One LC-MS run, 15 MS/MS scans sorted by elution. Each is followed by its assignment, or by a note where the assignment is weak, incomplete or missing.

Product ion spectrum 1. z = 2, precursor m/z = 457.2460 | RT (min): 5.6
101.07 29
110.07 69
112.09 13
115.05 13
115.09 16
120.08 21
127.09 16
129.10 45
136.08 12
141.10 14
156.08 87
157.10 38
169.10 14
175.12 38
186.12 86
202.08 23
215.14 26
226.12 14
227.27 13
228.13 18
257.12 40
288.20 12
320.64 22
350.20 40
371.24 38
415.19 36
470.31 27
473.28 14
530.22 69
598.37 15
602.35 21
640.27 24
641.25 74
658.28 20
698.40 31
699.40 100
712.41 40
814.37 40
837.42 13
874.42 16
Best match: SNNQVRPV
Match confidence: 0.90
Intensity explained: 16%
Neutral mass: 912.477 Da
Peak identities:
- 101.07: immonium Q
- 112.09: immonium R-NH3
- 202.08: b2
- 215.14: y2
- 371.24: y3
- 470.31: y4
- 598.37: y5
- 712.41: y6

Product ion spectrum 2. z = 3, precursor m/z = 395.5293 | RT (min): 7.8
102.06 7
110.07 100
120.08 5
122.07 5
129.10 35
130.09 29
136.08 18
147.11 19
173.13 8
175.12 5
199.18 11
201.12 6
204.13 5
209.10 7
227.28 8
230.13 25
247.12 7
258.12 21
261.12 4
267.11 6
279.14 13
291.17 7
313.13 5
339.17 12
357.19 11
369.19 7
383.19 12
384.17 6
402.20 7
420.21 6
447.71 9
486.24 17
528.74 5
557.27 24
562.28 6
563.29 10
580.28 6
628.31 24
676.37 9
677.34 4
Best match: QFVE[Dehydrated]AAHESGK
Match confidence: 0.80
Neutral mass: 1183.566 Da
Peak identities:
- 102.06: immonium E
- 110.07: immonium H
- 120.08: immonium F
- 129.10: y1-H2O
- 130.09: y1-NH3
- 147.11: y1
- 204.13: y2
- 209.10: int AH
- 258.12: b2-H2O
- 267.11: int HE
- 279.14: y5++
- 291.17: y3
- 357.19: b3-H2O
- 383.19: b7++
- 402.20: y4-H2O
- 420.21: y4
- 447.71: b8++
- 486.24: b4
- 557.27: b5
- 628.31: b6

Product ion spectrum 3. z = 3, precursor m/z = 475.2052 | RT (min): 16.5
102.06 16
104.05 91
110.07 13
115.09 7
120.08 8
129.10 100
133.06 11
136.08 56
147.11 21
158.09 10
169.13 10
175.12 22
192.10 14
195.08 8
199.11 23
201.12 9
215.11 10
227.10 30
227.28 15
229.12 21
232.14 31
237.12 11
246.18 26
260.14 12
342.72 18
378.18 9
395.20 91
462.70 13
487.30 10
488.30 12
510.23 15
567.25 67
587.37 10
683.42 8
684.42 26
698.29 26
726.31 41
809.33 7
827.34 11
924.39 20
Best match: EE[Dehydrated]MKPEMGDYGR
Match confidence: 0.45
Not ruled out: E[Dehydrated]EMKPEMGDYGR, 0.45
Neutral mass: 1422.594 Da
Peak identities (top candidate):
- 102.06: a1
- 104.05: immonium M
- 136.08: immonium Y
- 158.09: y1-NH3
- 175.12: y1
- 199.11: int PE-CO
- 215.11: y2-NH3
- 227.10: int PE
- 232.14: y2
- 260.14: int MK
- 378.18: y3-NH3
- 395.20: y3
- 462.70: y8++
- 510.23: y4
- 567.25: y5
- 698.29: y6
- 726.31: b6
- 809.33: y7-H2O
- 827.34: y7
- 924.39: y8

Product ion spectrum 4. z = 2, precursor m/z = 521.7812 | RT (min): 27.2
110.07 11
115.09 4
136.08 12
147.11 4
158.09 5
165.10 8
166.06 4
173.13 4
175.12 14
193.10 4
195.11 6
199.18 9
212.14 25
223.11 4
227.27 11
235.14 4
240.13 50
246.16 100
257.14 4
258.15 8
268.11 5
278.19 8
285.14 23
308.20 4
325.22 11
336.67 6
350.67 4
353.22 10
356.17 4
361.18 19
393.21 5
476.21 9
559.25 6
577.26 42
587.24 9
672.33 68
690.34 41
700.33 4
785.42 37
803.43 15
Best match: GS[Dehydrated]LLLTDDAR
Match confidence: 0.15
Not ruled out: GSLLLT[Dehydrated]DDAR, 0.10
Neutral mass: 1041.548 Da
Peak identities (top candidate):
- 158.09: y1-NH3
- 175.12: y1
- 212.14: a3
- 240.13: b3
- 246.16: y2
- 325.22: a4
- 336.67: y6-H2O++
- 353.22: b4
- 361.18: y3
- 393.21: y7-H2O++
- 476.21: y4
- 559.25: y5-H2O
- 577.26: y5
- 672.33: y6-H2O
- 690.34: y6
- 785.42: y7-H2O
- 803.43: y7

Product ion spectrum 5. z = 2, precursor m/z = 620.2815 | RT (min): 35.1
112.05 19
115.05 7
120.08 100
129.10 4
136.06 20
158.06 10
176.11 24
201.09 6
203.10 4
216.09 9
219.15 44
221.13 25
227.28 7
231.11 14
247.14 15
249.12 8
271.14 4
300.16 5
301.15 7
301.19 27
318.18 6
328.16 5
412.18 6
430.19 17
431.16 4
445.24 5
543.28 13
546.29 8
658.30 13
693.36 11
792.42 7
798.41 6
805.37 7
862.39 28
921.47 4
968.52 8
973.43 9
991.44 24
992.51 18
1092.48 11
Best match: FTEGFDIEN[Ammonia-loss]GK
Match confidence: 0.70
Neutral mass: 1238.548 Da
Peak identities:
- 120.08: immonium F
- 129.10: y1-H2O
- 221.13: a2
- 231.11: b2-H2O
- 249.12: b2
- 301.15: y3
- 412.18: y4-H2O
- 430.19: y4
- 543.28: y5
- 658.30: y6
- 805.37: y7
- 862.39: y8
- 973.43: y9-H2O
- 991.44: y9
- 1092.48: y10

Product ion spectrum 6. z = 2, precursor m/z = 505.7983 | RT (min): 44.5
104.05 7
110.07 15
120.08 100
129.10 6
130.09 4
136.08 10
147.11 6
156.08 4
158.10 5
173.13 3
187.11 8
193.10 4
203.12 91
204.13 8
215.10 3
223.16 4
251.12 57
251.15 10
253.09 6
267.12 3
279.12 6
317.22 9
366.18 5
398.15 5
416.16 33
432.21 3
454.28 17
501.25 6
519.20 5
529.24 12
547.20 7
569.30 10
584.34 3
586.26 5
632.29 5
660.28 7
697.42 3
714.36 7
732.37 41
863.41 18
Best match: DVVLVD[Dehydrated]AGLK
Match confidence: 0.35
Neutral mass: 1009.582 Da
Peak identities:
- 129.10: y1-H2O
- 130.09: y1-NH3
- 147.11: y1
- 187.11: a2
- 215.10: b2
- 317.22: y3
- 584.34: y6
- 697.42: y7

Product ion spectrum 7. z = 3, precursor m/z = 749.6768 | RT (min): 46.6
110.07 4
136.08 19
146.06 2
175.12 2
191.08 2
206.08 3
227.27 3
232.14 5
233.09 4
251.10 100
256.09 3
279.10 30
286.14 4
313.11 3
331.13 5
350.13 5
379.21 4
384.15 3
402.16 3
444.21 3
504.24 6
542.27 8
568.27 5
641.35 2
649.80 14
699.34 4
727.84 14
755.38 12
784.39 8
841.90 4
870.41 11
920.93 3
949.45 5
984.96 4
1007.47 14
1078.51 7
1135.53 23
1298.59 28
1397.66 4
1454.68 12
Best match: no peptide assigned
Neutral mass: 2246.009 Da

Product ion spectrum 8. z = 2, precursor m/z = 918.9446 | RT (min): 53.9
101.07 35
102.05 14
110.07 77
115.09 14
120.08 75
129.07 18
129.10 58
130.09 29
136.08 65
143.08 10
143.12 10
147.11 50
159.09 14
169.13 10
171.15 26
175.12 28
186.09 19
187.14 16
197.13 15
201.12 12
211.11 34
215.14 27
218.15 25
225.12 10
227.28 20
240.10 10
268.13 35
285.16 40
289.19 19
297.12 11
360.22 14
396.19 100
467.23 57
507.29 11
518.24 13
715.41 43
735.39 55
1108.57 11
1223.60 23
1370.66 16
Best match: IN[Ammonia-loss]GQAFDMNKPMFAAAK
Match confidence: 0.65
Not ruled out: INGQ[Ammonia-loss]AFDMNKPMFAAAK, 0.05
Neutral mass: 1835.875 Da
Peak identities (top candidate):
- 101.07: immonium Q
- 115.09: int AA-CO
- 120.08: immonium F
- 129.10: y1-H2O
- 130.09: y1-NH3
- 143.08: int AA
- 147.11: y1
- 186.09: int GQ
- 201.12: y2-NH3
- 211.11: b2
- 218.15: y2
- 268.13: b3
- 289.19: y3
- 360.22: y4
- 396.19: b4
- 467.23: b5
- 507.29: y5
- 518.24: int PMFAA
- 735.39: y7
- 1108.57: y10
- 1223.60: y11
- 1370.66: y12

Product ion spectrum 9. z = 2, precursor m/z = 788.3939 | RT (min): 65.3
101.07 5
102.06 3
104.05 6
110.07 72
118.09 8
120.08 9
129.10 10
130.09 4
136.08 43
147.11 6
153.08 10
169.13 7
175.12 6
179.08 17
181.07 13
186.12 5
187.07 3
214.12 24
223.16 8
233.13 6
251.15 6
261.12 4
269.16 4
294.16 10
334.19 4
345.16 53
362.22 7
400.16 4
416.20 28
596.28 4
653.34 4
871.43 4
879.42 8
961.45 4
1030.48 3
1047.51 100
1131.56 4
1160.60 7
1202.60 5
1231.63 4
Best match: [Carbamyl]-GLMAIPAPESEYVR
Match confidence: 0.85
Intensity explained: 55%
Neutral mass: 1574.773 Da
Peak identities:
- 102.06: immonium E
- 104.05: immonium M
- 136.08: immonium Y
- 175.12: y1
- 186.12: a2
- 214.12: b2
- 345.16: b3
- 416.20: b4
- 879.42: y7
- 1030.48: y9-NH3
- 1047.51: y9
- 1160.60: y10
- 1231.63: y11

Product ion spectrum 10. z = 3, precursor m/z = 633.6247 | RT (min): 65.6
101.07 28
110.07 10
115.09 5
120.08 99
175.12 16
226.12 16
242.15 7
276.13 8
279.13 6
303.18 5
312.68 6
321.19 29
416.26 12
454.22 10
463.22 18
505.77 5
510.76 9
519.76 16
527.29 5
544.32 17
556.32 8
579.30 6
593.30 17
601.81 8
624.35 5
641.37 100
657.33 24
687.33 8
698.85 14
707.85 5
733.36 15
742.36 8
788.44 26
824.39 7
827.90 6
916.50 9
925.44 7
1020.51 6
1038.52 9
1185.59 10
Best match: DEFMQELGLEEPGLNR with a sodium ion in place of a proton (+21.982 Da); the site is not settled
Match confidence: 0.35
Neutral mass: 1897.852 Da
Peak identities:
- 101.07: immonium Q
- 120.08: immonium F
- 175.12: y1
- 556.32: y5
- 827.90: y14++

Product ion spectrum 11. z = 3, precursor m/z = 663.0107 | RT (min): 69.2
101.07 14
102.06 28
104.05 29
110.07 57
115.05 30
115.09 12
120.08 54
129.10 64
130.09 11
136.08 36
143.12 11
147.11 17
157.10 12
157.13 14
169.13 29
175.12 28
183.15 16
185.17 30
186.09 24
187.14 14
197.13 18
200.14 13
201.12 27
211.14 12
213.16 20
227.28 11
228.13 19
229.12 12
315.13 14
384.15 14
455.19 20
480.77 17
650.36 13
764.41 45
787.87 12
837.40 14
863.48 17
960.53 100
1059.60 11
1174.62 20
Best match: [Carbamyl]-AAESALNIDVPVNAQYIR
Match confidence: 0.85
Intensity explained: 57%
Neutral mass: 1986.010 Da
Peak identities:
- 101.07: immonium Q
- 102.06: immonium E
- 115.05: b1
- 136.08: immonium Y
- 169.13: int VP-CO
- 175.12: y1
- 186.09: b2
- 197.13: int VP
- 200.14: int LN-CO
- 201.12: int ID-CO
- 228.13: int LN
- 229.12: int ID
- 315.13: b3
- 384.15: b4-H2O
- 455.19: b5-H2O
- 480.77: y8++
- 650.36: y5
- 764.41: y6
- 863.48: y7
- 960.53: y8
- 1059.60: y9
- 1174.62: y10

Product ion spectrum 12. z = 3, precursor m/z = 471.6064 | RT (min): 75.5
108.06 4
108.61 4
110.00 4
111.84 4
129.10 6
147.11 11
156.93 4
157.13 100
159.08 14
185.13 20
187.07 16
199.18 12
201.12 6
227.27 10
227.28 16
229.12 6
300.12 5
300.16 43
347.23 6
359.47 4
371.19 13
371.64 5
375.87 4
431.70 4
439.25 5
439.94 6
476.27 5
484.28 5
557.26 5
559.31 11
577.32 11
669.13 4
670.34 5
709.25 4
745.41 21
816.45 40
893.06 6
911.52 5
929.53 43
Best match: ALDAIIAS[Dehydrated]VTESLK
Match confidence: 0.65
Not ruled out: ALDAIIASVT[Dehydrated]ESLK, 0.20
Neutral mass: 1411.797 Da
Peak identities (top candidate):
- 129.10: y1-H2O
- 147.11: y1
- 157.13: a2
- 159.08: int DA-CO
- 185.13: b2
- 187.07: int DA
- 201.12: int VT
- 229.12: int LD
- 300.16: b3
- 347.23: y3
- 371.19: b4
- 476.27: y4
- 484.28: b5
- 559.31: y5-H2O
- 577.32: y5
- 745.41: y7
- 816.45: y8
- 911.52: y9-H2O
- 929.53: y9

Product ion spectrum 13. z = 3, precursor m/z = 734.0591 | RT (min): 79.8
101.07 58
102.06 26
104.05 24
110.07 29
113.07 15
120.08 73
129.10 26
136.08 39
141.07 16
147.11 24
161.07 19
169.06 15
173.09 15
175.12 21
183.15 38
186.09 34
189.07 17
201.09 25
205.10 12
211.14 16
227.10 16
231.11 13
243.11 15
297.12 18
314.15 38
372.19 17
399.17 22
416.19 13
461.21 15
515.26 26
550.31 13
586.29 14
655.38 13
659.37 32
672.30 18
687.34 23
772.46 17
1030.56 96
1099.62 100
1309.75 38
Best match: ANQFLGMEPLPT[Dehydrated]FIANDVIK
Match confidence: 0.40
Neutral mass: 2199.155 Da
Peak identities:
- 101.07: immonium Q
- 102.06: immonium E
- 104.05: immonium M
- 120.08: immonium F
- 129.10: y1-H2O
- 147.11: y1
- 161.07: int GM-CO
- 169.06: b2-NH3
- 183.15: int PL-CO
- 186.09: b2
- 189.07: int GM
- 211.14: int PL
- 227.10: int EP
- 231.11: int T[Dehydrated]F
- 243.11: int NQ
- 297.12: b3-NH3
- 314.15: b3
- 461.21: b4
- 550.31: y10++
- 655.38: y12++
- 659.37: y6
- 772.46: y7
- 1099.62: y10
- 1309.75: y12

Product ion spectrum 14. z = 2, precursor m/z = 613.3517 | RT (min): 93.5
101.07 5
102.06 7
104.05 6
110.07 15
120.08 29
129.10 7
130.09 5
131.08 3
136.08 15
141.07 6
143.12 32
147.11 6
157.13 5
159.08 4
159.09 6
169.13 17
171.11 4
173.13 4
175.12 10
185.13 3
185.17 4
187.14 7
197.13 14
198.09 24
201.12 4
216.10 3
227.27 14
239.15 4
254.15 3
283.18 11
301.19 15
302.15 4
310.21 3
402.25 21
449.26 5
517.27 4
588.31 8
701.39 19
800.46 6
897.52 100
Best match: GTGIPVIADGGIR
Match confidence: 0.99
Intensity explained: 63%
Neutral mass: 1224.689 Da
Peak identities:
- 131.08: a2
- 141.07: b2-H2O
- 143.12: int GI-CO
- 157.13: int IA-CO
- 159.08: b2
- 169.13: int PV-CO
- 171.11: int GI
- 175.12: y1
- 185.13: int IA
- 197.13: int PV
- 198.09: b3-H2O
- 216.10: b3
- 310.21: int IPV
- 402.25: y4
- 449.26: y9++
- 517.27: y5
- 588.31: y6
- 701.39: y7
- 800.46: y8
- 897.52: y9

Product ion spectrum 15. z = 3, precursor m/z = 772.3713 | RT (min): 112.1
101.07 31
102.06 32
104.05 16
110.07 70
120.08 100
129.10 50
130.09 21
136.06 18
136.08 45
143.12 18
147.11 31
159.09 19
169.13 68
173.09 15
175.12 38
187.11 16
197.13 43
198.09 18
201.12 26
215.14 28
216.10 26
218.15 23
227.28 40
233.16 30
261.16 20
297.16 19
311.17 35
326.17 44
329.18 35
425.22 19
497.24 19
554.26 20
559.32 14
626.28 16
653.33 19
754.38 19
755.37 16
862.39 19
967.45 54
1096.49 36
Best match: [Carbamyl]-ATIVNAGSSDFLEGEQVEYSR
Match confidence: 0.35
Neutral mass: 2314.092 Da
Peak identities:
- 101.07: immonium Q
- 102.06: immonium E
- 120.08: immonium F
- 136.08: immonium Y
- 175.12: y1
- 198.09: b2-H2O
- 216.10: b2
- 311.17: b3-H2O
- 329.18: b3
- 425.22: y3
- 554.26: y4
- 653.33: y5
- 967.45: y8
- 1096.49: y9

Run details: The digesting enzyme was trypsin. The method of fragmentation was HCD.